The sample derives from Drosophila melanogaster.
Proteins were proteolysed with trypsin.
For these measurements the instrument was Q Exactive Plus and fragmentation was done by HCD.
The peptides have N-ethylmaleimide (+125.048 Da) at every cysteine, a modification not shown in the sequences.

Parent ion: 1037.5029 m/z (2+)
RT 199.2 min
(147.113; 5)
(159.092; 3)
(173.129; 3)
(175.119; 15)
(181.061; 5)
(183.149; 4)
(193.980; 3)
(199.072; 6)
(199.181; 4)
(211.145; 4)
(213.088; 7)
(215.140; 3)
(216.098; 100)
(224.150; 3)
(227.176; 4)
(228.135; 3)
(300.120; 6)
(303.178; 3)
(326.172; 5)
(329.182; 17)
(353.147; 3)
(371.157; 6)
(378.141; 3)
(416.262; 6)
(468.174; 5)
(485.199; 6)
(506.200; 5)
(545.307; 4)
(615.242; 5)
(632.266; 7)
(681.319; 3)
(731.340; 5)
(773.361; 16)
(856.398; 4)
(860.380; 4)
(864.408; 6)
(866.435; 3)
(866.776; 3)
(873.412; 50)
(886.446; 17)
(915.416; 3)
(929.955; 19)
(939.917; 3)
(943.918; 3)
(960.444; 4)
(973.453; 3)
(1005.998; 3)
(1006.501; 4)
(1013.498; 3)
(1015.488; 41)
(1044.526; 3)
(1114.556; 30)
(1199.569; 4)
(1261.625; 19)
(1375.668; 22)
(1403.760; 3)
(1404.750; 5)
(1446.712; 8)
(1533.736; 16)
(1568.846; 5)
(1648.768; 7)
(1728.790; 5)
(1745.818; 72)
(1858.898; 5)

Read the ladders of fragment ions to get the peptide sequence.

Taking the precursor at m/z 1037.5029 with its charge of 2+, we get a neutral mass of 2072.991 Da.

For the y series, read from the C-terminus and start from water plus a proton (19.018):
y1 175.119: +156.101 = R
y2 303.178: +128.059 = Q
y3 416.262: +113.084 = L/I
y4 545.307: +129.045 = E
y5 773.361: +228.054 = C(+125.05)
y6 886.446: +113.085 = L/I
y7 1015.488: +129.042 = E
y8 1114.556: +99.068 = V
y9 1261.625: +147.069 = F
y10 1375.668: +114.043 = N
y11 1446.712: +71.044 = A
y12 1533.736: +87.024 = S
y13 1648.768: +115.032 = D
y14 1745.818: +97.050 = P
y15 1858.898: +113.080 = L/I
Step from the final y ion to the whole peptide (MH+): 215.10 = a gap, perhaps N + T, or Q + S

b ladder, read from the N-terminal end, beginning with a proton (1.007):
b2 216.098: +215.091 = a gap, perhaps N + T, or Q + S
b3 329.182: +113.084 = L/I
b 960.444: +631.262 = a stretch of undetermined residues

Partial sequence: [215.091]LPDSANFVELCELQR. Read L as L or I.

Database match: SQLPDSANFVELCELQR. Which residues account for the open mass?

215.091: SQ, 215.091 by calculation
The whole peptide comes to 2072.984 Da, against 2072.991 measured.

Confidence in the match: very strong
Ions assigned:
- y1, 175.119
- internal LP-CO, 183.149
- b2-NH3, 199.072
- internal LP, 211.145
- internal PD, 213.088
- b2, 216.098
- internal PDS, 300.120
- y2, 303.178
- internal LPD, 326.172
- b3, 329.182
- internal PDSA, 371.157
- y3, 416.262
- internal PDSAN, 485.199
- y4, 545.307
- internal PDSANF, 632.266
- b7-H2O, 681.319
- y5, 773.361
- y14-H2O 2+, 864.408
- y14 2+, 873.412
- y6, 886.446
- y15 2+, 929.955
- b9, 960.444
- y7, 1015.488
- y8, 1114.556
- y9, 1261.625
- y10, 1375.668
- y11, 1446.712
- y12, 1533.736
- y13, 1648.768
- y14-NH3, 1728.790
- y14, 1745.818
- y15, 1858.898